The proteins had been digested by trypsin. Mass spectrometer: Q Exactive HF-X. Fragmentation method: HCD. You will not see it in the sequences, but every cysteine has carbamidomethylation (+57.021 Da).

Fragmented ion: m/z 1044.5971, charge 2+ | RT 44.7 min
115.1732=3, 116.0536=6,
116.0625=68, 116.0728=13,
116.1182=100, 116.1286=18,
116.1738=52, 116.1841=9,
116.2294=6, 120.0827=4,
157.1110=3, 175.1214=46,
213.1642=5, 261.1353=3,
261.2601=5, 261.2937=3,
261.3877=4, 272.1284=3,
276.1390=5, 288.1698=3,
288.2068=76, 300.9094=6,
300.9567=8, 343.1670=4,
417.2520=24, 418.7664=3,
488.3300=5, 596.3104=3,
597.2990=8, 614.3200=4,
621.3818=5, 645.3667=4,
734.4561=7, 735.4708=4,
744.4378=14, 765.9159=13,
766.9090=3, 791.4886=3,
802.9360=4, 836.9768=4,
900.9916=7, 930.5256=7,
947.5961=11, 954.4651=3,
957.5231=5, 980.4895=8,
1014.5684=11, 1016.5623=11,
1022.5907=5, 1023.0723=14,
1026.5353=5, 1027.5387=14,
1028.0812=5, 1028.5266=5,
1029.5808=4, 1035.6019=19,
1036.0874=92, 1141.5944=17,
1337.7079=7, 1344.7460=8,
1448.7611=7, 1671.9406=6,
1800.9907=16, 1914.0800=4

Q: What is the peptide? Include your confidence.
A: VLLASHLGRPNGEVVEELR - very strong, 99%

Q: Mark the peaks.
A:
precursor-NH3^2	1036.0874
y2	288.2068
y1	175.1214
y3	417.2520
precursor-H2O^2	1035.6019
y10	1141.5944
b17	1800.9907
y9-NH3	1027.5387
y6	744.4378
b9	947.5961
b13	1344.7460
y12-NH3	1337.7079
b7	734.4561
b17^2	900.9916
b16	1671.9406
b6	621.3818
y9-H2O	1026.5353
b2	213.1642
b18^2	957.5231
y5	645.3667
b18	1914.0800
y14^2	802.9360
b8	791.4886
y1-H2O	157.1110
int PNGEVV	596.3104